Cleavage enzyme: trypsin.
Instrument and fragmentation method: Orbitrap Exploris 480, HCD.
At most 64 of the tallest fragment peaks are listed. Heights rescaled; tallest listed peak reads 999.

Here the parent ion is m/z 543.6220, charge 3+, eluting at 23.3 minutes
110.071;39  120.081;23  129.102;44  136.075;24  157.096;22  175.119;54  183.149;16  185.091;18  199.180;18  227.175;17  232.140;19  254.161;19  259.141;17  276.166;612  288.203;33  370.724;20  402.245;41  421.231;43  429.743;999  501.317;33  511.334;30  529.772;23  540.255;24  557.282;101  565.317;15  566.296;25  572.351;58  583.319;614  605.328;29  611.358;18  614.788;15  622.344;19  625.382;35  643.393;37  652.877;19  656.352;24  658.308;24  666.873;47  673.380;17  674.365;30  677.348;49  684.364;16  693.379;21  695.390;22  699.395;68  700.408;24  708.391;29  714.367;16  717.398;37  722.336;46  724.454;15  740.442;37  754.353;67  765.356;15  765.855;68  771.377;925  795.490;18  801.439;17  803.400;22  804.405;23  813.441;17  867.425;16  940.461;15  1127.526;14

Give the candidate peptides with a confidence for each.
RVWDVDPRLTDTR (confident, 99%)

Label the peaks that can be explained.
b2-NH3^2	120.081
y1	175.119
internal PR	254.161
y2-NH3	259.141
y2	276.166
y7-NH3^2	421.231
y7^2	429.743
b4-NH3	540.255
b4	557.282
internal PRLTD	583.319
y5	605.328
b5	656.352
b11^2	677.348
internal PRLTDT	684.364
b6-NH3	754.353
b6	771.377

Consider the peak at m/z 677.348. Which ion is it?
At m/z 677.348 the ion is b11^2, which denotes the first 11 residues (RVWDVDPRLTD), charge 2+.

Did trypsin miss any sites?
Count: 2. Location: after R1 and R8.